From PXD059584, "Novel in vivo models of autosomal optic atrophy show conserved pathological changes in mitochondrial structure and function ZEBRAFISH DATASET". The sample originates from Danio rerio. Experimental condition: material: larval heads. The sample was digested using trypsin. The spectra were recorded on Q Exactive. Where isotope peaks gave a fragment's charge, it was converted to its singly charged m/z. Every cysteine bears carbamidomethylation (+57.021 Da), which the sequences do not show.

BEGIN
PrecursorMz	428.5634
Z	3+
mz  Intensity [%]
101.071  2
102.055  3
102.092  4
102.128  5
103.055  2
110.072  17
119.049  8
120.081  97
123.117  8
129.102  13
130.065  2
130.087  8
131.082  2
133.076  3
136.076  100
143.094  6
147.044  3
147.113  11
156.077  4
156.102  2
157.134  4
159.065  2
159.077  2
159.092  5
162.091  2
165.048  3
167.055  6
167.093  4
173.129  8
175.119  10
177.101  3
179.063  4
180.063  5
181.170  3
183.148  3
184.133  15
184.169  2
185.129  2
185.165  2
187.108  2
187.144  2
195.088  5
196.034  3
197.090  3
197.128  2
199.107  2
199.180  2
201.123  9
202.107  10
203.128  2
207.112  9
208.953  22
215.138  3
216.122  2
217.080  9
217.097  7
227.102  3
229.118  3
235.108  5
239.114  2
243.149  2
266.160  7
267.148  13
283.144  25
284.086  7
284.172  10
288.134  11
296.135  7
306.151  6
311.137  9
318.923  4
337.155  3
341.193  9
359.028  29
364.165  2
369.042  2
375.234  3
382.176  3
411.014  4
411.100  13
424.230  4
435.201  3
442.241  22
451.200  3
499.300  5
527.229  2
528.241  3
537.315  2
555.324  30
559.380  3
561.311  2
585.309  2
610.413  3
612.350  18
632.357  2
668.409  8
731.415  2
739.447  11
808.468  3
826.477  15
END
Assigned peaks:
H immonium: 110.072
F immonium: 120.081
y1-H2O+: 129.102
y1-NH3+: 130.087
int. SA-CO: 131.082
Y immonium: 136.076
y1+: 147.113
int. AI-CO: 157.134
int. SA: 159.077
int. GH-CO: 167.093
int. AI: 185.129
int. LT-CO: 187.144
int. GH: 195.088
int. LT-H2O: 197.128
int. FS-CO: 207.112
int. LT: 215.138
int. FS-H2O: 217.097
int. FS: 235.108
y2-H2O+: 266.160
y2-NH3+: 267.148
a2+: 283.144
y2+: 284.172
int. TGH: 296.135
b2+: 311.137
y3+: 341.193
int. FFS-H2O: 364.165
int. FFS: 382.176
y4-H2O+: 424.230
y4+: 442.241
b4-H2O+: 527.229
y5-H2O+: 537.315
y5+: 555.324
y6+: 668.409
y7+: 739.447
y8-H2O+: 808.468
y8+: 826.477
Assignment: YFFSAILTGHK, 99%
Modified residues: none
Elemental formula: C63H90N14O15
Calculated mass: 1282.6710 Da
Precursor error: -2.1 ppm
Bonds covered: 9 of 10
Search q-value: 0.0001
Protein: EMILIN-1b precursor (emilin1b, A0A8M1NAR4)
Species: Danio rerio